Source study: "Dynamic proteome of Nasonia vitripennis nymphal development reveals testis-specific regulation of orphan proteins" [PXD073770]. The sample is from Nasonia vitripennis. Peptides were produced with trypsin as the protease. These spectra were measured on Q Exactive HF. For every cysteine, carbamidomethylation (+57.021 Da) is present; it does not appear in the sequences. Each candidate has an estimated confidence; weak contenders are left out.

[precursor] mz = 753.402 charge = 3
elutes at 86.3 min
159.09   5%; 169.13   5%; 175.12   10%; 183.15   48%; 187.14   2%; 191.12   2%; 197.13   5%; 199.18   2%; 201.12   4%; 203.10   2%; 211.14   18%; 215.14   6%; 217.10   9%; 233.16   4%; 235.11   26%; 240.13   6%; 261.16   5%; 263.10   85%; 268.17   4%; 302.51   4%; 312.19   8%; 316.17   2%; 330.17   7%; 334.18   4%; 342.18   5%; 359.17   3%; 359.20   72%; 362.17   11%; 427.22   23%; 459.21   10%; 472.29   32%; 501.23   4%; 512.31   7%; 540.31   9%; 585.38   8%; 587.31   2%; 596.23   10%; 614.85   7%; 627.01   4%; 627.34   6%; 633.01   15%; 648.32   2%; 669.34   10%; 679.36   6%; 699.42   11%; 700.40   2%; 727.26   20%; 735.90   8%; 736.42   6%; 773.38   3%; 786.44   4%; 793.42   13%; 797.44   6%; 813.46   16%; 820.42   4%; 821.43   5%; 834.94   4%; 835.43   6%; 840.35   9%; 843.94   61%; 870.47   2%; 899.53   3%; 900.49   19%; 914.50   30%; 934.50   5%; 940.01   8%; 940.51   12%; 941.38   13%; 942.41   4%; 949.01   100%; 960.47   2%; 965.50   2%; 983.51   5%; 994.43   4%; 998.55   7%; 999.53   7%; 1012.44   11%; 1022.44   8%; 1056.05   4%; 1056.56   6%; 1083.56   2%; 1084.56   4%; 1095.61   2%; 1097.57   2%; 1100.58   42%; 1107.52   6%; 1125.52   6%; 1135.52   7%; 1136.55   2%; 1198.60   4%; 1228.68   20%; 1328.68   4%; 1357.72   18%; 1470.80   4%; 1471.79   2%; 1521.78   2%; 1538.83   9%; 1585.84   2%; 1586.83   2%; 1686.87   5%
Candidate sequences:
#1 FDVPITDIEKWTNNLLPSR (99%)
Modified residues: none
Molecular formula: C103H160N26O31
Protein: 40S ribosomal protein S15a (100113931, A0A7M7G8K0)
Organism: Nasonia vitripennis
Neutral mass: 2257.184 Da
Order taken from the database: P17-S18
What each peak is:
ion	m/z
y1+	175.12
y3+	359.20
y4+	472.29
y5+	585.38
y6+	699.42
y7+	813.46
y8+	914.50
y9+	1100.58
y10+	1228.68
y10++	614.85
y11+	1357.72
y11++	679.36
y12+	1470.80
y12++	735.90
y13+	1585.84
y13++	793.42
y14+	1686.87
y14++	843.94
y15++	900.49
y16++	949.01
y16+++	633.01
y17++	998.55
y18++	1056.05
b2+	263.10
b3+	362.17
y3-NH3+	342.18
y9-NH3+	1083.56
y14-H2O++	834.94
y14-NH3++	835.43
y16-H2O++	940.01
y16-NH3++	940.51
a2+	235.11
a3+	334.18
int. VP-CO	169.13
int. PI-CO	183.15
int. IT-CO	187.14
int. VP	197.13
int. PI	211.14
int. IT	215.14
int. PIT	312.19
int. ITD	330.17
int. PITD	427.22
int. TDIE	459.21
int. PITDI	540.31
int. PITDIE	669.34
immonium W	159.09
y18++ isotope	1056.56